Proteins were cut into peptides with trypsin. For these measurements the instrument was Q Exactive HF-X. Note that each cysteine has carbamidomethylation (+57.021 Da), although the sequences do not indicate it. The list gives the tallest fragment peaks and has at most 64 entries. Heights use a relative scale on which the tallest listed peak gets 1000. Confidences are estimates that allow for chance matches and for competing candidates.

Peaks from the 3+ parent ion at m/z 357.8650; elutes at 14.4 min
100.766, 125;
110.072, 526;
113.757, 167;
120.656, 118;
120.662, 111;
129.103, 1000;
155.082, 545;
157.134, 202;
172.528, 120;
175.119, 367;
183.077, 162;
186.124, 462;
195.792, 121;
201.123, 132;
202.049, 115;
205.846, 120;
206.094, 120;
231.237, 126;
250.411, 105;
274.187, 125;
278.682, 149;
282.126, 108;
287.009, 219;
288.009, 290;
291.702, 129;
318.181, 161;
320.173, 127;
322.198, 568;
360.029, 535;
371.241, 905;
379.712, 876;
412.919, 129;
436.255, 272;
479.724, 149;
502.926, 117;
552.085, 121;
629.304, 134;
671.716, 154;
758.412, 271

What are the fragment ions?
175.119 (y1), 183.077 (b2-H2O), 186.124 (y3 2+), 274.187 (y2), 278.682 (y5 2+), 322.198 (y6 2+), 371.241 (y3), 379.712 (y7 2+), 436.255 (y8 2+), 758.412 (y7)

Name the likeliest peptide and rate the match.
EALDSGKPVR
ID confidence: secure, 99%
Lower-ranked matches: none found

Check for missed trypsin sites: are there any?
Missed cleavages: none.

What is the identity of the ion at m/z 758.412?
m/z 758.412 corresponds to y7, i.e. the last 7 residues (DSGKPVR), charge 1+.

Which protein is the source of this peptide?
Glutamate synthase [NADPH] large chain (gltB, P96218, Mycobacterium tuberculosis), residues 1258 to 1267.